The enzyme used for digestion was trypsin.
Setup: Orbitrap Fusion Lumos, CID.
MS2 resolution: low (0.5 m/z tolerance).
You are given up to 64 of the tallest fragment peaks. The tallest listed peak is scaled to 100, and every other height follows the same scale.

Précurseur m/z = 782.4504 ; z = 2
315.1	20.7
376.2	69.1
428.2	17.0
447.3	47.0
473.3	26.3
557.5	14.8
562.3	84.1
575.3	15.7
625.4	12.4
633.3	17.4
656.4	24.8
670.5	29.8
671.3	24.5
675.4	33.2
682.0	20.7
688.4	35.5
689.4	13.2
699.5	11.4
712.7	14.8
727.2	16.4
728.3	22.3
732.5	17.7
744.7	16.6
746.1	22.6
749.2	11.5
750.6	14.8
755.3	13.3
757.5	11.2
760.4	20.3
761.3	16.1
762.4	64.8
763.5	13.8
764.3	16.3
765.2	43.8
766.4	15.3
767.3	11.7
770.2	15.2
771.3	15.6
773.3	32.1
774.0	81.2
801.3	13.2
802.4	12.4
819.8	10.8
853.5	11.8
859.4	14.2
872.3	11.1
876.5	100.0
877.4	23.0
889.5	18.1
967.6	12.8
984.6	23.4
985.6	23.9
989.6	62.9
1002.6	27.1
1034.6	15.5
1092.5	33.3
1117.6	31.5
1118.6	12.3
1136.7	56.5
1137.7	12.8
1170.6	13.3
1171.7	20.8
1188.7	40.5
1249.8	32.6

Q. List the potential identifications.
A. NSILFLNSLDAK(+229.16)
Probability correct: 0.99
Close rivals: -

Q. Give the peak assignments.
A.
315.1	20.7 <b3>
376.2	69.1 <y1>
428.2	17.0 <b4>
447.3	47.0 <y2>
473.3	26.3 <unknown>
557.5	14.8 <unknown>
562.3	84.1 <y3>
575.3	15.7 <b5>
625.4	12.4 <y9^2>
633.3	17.4 <unknown>
656.4	24.8 <unknown>
670.5	29.8 <b6-18>
671.3	24.5 <unknown>
675.4	33.2 <y4>
682.0	20.7 <y10^2>
688.4	35.5 <b6>
689.4	13.2 <b6 13C>
699.5	11.4 <unknown>
712.7	14.8 <unknown>
727.2	16.4 <unknown>
728.3	22.3 <unknown>
732.5	17.7 <unknown>
744.7	16.6 <unknown>
746.1	22.6 <unknown>
749.2	11.5 <unknown>
750.6	14.8 <unknown>
755.3	13.3 <unknown>
757.5	11.2 <unknown>
760.4	20.3 <unknown>
761.3	16.1 <unknown>
762.4	64.8 <y5>
763.5	13.8 <y5 13C>
764.3	16.3 <unknown>
765.2	43.8 <unknown>
766.4	15.3 <unknown>
767.3	11.7 <unknown>
770.2	15.2 <unknown>
771.3	15.6 <unknown>
773.3	32.1 <p-18^2>
774.0	81.2 <unknown>
801.3	13.2 <unknown>
802.4	12.4 <unknown>
819.8	10.8 <unknown>
853.5	11.8 <unknown>
859.4	14.2 <y6-17>
872.3	11.1 <unknown>
876.5	100.0 <y6>
877.4	23.0 <y6 13C>
889.5	18.1 <b8>
967.6	12.8 <unknown>
984.6	23.4 <b9-18>
985.6	23.9 <b9-17>
989.6	62.9 <y7>
1002.6	27.1 <b9>
1034.6	15.5 <unknown>
1092.5	33.3 <unknown>
1117.6	31.5 <b10>
1118.6	12.3 <unknown>
1136.7	56.5 <y8>
1137.7	12.8 <y8 13C>
1170.6	13.3 <b11-18>
1171.7	20.8 <b11-17>
1188.7	40.5 <b11>
1249.8	32.6 <y9>

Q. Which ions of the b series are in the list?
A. b3, b4, b5, b6, b8, b9, b10 and b11.

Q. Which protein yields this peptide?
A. DnaJ homolog subfamily C member 10 (DNAJC10, Q8IXB1), residues 326 to 337.

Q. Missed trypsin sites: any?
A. None present.

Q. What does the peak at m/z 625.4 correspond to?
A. Peak m/z 625.4 -> y9^2: the last 9 residues (LFLNSLDAK), charge 2+.